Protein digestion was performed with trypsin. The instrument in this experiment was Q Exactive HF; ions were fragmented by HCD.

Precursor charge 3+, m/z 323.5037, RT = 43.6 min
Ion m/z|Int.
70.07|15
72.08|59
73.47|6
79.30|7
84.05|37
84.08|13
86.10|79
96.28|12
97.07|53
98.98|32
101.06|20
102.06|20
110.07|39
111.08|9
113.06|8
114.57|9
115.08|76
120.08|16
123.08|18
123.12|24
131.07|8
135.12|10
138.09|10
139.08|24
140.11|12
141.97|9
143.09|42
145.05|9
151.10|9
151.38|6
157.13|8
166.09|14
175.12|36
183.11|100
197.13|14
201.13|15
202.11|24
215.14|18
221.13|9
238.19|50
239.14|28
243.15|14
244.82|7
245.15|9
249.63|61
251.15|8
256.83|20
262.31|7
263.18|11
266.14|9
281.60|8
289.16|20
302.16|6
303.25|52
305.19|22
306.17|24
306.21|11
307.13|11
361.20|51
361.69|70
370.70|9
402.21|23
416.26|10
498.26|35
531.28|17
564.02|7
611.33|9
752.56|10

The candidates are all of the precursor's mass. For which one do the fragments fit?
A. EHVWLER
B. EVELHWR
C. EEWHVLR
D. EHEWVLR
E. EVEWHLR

It is B, EVELHWR. Matched ions (b and y): 2 for A, 6 for B, 1 for C, 1 for D and 4 for E.

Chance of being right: 0.98
Annotation: 175.12 [y1+], 361.20 [y2+], 498.26 [y3+], 249.63 [y3++], 306.17 [y4++], 370.70 [y5++], 361.69 [y5-H2O++], 102.06 [a1+], 201.13 [a2+], 72.08 [Imm-V], 84.05 [Imm-E-H2O], 86.10 [Imm-L/I], 110.07 [Imm-H]